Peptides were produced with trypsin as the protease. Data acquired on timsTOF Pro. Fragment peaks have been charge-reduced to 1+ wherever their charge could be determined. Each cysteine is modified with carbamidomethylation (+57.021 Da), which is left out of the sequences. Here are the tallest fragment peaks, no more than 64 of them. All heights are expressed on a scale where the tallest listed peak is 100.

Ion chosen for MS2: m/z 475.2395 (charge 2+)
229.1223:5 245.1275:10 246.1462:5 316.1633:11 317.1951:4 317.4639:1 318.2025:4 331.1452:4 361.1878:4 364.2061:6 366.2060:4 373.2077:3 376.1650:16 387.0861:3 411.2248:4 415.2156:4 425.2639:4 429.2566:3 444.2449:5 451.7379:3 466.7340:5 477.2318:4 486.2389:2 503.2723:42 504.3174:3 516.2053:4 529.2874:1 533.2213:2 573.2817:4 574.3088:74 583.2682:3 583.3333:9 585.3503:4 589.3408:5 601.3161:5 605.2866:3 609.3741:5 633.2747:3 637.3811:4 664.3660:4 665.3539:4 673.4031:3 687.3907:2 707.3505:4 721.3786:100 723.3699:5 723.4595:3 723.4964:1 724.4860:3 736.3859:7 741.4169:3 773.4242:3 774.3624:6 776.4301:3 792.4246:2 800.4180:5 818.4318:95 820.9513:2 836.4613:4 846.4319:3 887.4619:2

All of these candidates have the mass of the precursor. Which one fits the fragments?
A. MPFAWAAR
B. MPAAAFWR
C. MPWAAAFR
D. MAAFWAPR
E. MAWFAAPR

Choice A (MPFAWAAR). Looking at matched b and y ions, we get 8 for A, 3 for B, 3 for C, 2 for D and 1 for E.

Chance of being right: 99%
Ion assignments:
245.1275 int. PF
316.1633 int. PFA
317.1951 y3+
361.1878 y6++
376.1650 b3+
466.7340 p-NH3++
486.2389 y4-NH3+
503.2723 y4+
573.2817 int. PFAWA
574.3088 y5+
605.2866 a5+
633.2747 b5+
721.3786 y6+
818.4318 y7+